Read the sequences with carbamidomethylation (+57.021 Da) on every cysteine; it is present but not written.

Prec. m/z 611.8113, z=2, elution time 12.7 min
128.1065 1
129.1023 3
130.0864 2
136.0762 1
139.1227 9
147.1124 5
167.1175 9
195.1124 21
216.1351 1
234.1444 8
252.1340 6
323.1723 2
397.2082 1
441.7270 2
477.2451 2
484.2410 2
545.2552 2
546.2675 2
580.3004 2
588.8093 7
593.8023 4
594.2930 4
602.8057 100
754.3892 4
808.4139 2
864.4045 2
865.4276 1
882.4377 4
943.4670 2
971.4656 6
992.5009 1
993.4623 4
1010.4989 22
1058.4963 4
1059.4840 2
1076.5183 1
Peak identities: y1 +K = 147.11, y2 +S = 234.14, y3 +Y = 397.21, y4 +S = 484.24, y6 +NR = 754.39, y7 +Q = 882.44, y7^2 = 441.73, y8^2 +A = 477.25, y9 +G = 1010.50, b10 = 1076.52, y1-18 = 129.10, y1-17 = 130.09, y2-18 = 216.14, y7-17 = 865.43, y9-18 = 992.50, y9-17 = 993.46, b2-18 = 195.11, b3-18 = 252.13, b4-18 = 323.17, b8-18 = 808.41, b9-18 = 971.47, b10-18 = 1058.50, b10-17 = 1059.48, a1 = 128.11, prec-18^2 = 602.81, imm(Y) = 136.08
Proposed peptide: (ac)-IGGAQNRSYSK (prob. 99%)
PTMs: acetylation on the N-terminus
Chemical formula: C51H83N17O18
Share of listed intensity explained: 83%
Bonds covered: 8 of 10
From protein: Macrophage migration inhibitory factor (MIF, P14174)
Taxon: Homo sapiens
Order taken from the database: I1-G2, N6-R7

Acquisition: Biological source: Homo sapiens. Digestion protease: trypsin. For these spectra the fragmentation method was HCD.